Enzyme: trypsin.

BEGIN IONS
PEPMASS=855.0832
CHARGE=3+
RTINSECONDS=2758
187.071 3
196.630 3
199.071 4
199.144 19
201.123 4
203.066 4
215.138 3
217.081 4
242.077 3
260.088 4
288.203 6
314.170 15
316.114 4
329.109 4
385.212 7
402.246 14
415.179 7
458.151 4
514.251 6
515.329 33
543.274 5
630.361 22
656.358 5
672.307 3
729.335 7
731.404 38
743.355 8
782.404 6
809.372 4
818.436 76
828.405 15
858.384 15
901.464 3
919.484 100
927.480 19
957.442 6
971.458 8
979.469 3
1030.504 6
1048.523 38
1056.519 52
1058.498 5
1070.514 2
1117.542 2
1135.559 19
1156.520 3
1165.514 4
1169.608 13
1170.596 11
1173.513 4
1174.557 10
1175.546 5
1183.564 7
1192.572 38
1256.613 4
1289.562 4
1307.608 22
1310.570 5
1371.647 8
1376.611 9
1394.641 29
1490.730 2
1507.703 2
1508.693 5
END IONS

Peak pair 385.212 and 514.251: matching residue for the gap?
Difference 129.039, in line with glutamate (E) (residue mass 129.043).

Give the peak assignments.
288.203 y2, 402.246 y3, 515.329 y4, 630.361 y5, 731.404 y6, 818.436 y7, 919.484 y8, 1048.523 y9, 1135.559 y10, 1192.572 y11, 1307.608 y12, 1394.641 y13, 199.144 b2, 314.170 b3, 385.212 b4, 514.251 b5, 828.405 b8, 927.480 b9, 1056.519 b10, 1169.608 b11, 901.464 y8-H2O, 1117.542 y10-H2O, 1174.557 y11-H2O, 1175.546 y11-NH3, 187.071 DA internal, 199.071 SE-H2O internal, 201.123 IS internal, 203.066 SD internal, 217.081 SE internal, 242.077 SDG-H2O internal, 260.088 SDG internal, 316.114 DAE internal, 415.179 VDAE internal

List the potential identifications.
VVDAEGKEVEISDGSETSTDLNLR
Estimated confidence: almost certain
Competing matches: none

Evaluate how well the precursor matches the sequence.
The mass error is -0.7 ppm, as the calculated m/z is 855.0838.

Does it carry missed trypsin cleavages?
1 left uncut: after K7.